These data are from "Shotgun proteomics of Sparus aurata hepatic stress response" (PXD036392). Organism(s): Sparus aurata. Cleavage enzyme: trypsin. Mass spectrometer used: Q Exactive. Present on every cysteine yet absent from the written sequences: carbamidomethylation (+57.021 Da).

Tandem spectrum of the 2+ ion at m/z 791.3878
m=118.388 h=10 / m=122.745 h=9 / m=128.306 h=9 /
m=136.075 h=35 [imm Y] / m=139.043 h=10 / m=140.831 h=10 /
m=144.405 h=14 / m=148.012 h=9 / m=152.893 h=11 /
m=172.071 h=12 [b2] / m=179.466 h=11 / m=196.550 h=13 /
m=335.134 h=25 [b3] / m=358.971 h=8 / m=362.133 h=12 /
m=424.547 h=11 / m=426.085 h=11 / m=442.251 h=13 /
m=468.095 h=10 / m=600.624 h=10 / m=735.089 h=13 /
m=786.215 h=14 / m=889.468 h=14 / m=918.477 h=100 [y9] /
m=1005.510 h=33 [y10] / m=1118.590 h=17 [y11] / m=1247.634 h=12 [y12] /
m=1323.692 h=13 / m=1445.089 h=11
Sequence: NGYELSPAAAANFTR (fairly high, 90%)
Mods: none | Bonds covered: 5 of 14 | Organism: Sparus aurata | Observed mass: 1580.761 Da | Residues whose order the peaks leave open: N1-G2, P7-R15